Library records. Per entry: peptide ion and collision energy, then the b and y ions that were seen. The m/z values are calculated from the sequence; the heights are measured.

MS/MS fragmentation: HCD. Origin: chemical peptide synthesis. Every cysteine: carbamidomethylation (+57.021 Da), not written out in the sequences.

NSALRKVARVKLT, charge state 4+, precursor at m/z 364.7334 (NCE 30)
[120.07,100] [y1]
[202.08,5] [b2]
[233.15,10] [y2]
[344.23,13] [y6(2+)]
[357.58,9] [y9(3+)]
[361.24,3] [y3]
[393.76,29] [y7(2+)]
[395.27,36] [y10(3+)]
[418.95,61] [y11(3+)]
[446.29,3] [b12(3+)]
[447.96,72] [y12(3+)]
[457.81,7] [y8(2+)]
[548.34,3] [b10(2+)]
[592.40,10] [y10(2+)]
[627.92,5] [y11(2+)]
[687.45,6] [y6]

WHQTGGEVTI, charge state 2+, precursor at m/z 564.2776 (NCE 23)
[132.10,21] [y1]
[233.15,88] [y2]
[324.15,5] [b2]
[332.22,4] [y3]
[398.67,5] [b7(2+)]
[448.21,17] [b8(2+)]
[452.20,3] [b3]
[498.73,64] [b9(2+)]
[553.25,4] [b4]
[575.30,1] [y6]
[610.27,3] [b5]
[667.29,3] [b6]
[796.34,35] [b7]
[804.41,1] [y8]
[895.41,100] [b8]
[996.45,26] [b9]

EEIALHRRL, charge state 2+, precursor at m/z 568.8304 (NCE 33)
[259.09,82] [b2]
[288.20,14] [y2]
[291.19,10] [y4(2+)]
[347.73,8] [y5(2+)]
[372.18,26] [b3]
[383.25,50] [y6(2+)]
[439.79,100] [y7(2+)]
[443.21,23] [b4]
[444.30,3] [y3]
[503.28,86] [b8(2+)]
[504.31,61] [y8(2+)]
[581.36,9] [y4]
[693.36,5] [b6]
[694.45,4] [y5]
[765.48,12] [y6]
[849.46,11] [b7]
[878.57,6] [y7]

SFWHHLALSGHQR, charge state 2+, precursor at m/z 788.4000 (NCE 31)
[175.12,26] [y1]
[303.18,12] [y2]
[497.26,8] [y4]
[509.78,23] [y9(2+)]
[558.25,24] [b4]
[578.31,39] [y10(2+)]
[584.29,20] [y5]
[671.35,15] [y11(2+)]
[695.30,18] [b5]
[697.37,18] [y6]
[768.41,61] [y7]
[808.39,12] [b6]
[879.43,10] [b7]
[881.50,76] [y8]
[1018.55,100] [y9]
[1155.61,19] [y10]

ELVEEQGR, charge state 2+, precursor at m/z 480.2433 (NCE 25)
[175.12,2] [y1]
[232.14,18] [y2]
[243.13,40] [b2]
[245.12,1] [y4(2+)]
[309.65,4] [y5(2+)]
[342.20,6] [b3]
[359.18,36] [y6(2+)]
[360.20,26] [y3]
[415.72,3] [y7(2+)]
[471.24,5] [b4]
[489.24,56] [y4]
[618.28,100] [y5]
[717.35,58] [y6]
[728.35,1] [b6]
[785.37,1] [b7]
[830.44,1] [y7]

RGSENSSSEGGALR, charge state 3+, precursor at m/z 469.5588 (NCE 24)
[175.12,11] [y1]
[288.20,11] [y2]
[316.14,5] [b6(2+)]
[345.18,10] [y7(2+)]
[416.26,18] [y4]
[430.20,9] [b4]
[432.21,7] [y9(2+)]
[473.28,100] [y5]
[544.25,16] [b5]
[602.33,35] [y6]
[631.28,15] [b6]
[689.36,30] [y7]
[718.31,14] [b7]
[776.39,7] [y8]

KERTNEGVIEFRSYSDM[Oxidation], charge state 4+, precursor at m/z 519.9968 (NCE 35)
[166.05,100] [y1]
[258.14,2] [b2]
[281.08,8] [y2]
[315.17,2] [b5(2+)]
[368.11,1] [y3]
[379.69,6] [b6(2+)]
[386.20,2] [b10(3+)]
[408.20,19] [b7(2+)]
[414.25,1] [b3]
[457.74,32] [b8(2+)]
[487.26,5] [b12(3+)]
[514.28,13] [b9(2+)]
[515.29,4] [b4]
[516.27,7] [b13(3+)]
[570.63,4] [b14(3+)]
[578.80,4] [b10(2+)]
[599.64,3] [b15(3+)]
[637.98,4] [b16(3+)]
[730.39,2] [b12(2+)]
[758.38,4] [b6]
[773.90,2] [b13(2+)]
[815.40,8] [b7]
[855.43,2] [b14(2+)]
[914.47,10] [b8]